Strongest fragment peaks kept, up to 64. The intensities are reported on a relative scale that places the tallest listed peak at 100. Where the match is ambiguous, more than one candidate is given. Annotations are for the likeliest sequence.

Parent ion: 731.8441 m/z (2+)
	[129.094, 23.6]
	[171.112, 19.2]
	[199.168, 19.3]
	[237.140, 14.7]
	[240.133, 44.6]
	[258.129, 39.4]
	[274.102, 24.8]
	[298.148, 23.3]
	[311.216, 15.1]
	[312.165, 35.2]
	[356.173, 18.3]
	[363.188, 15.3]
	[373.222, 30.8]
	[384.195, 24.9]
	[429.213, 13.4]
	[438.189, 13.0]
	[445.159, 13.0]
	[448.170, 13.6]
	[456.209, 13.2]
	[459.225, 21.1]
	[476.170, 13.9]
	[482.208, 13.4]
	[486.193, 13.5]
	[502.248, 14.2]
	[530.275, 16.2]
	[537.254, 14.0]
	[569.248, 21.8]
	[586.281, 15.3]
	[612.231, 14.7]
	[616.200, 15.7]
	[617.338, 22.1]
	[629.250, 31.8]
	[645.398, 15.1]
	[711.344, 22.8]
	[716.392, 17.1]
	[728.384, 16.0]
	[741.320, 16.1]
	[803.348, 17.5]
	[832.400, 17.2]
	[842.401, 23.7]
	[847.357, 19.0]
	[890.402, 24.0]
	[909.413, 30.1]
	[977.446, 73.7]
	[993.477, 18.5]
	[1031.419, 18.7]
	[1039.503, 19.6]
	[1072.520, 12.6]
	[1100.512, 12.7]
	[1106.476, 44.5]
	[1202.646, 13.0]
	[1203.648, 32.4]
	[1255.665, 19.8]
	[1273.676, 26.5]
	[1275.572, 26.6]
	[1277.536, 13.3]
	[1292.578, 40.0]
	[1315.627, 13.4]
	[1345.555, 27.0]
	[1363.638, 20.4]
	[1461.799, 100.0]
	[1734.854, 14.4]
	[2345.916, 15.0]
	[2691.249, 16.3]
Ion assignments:
- 977.45: y10
- 240.13: b3-18
- 1106.48: y11
- 1292.58: y13
- 312.17: y3
- 274.10: int SGE
- 890.40: y9
- 1363.64: y14
- 171.11: b2
- 356.17: int AFH
- 530.28: y5
Peptide: VASVESSSGEAFHVG
Confidence: confident
Molecular formula: C62H95N17O24 | Matched intensity: 25% | Protein match: Alpha-2-HS-glycoprotein (AHSG, P12763) | Species: Bos taurus | Observed mass: 1461.674 Da | Order not fixed by the main ion series: S3-V4, S7-E10, A11-F12, H13-G15

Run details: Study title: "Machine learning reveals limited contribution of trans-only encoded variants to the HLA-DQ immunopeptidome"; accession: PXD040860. This sample is of Homo sapiens origin. Recorded for this sample: run type: fraction series; strain: IHW09052; material: HLA-homozygous B lymphoblastoid cells; medium: RPMI with 15% fetal bovine serum and sodium pyruvate; extract: HLA-DQ-bound peptides (SPVL3 antibody affinity eluate); fraction: RP-HPLC fraction 19. These peptides were analyzed without prior protease digestion. What were the spectra measured on? TripleTOF 5600.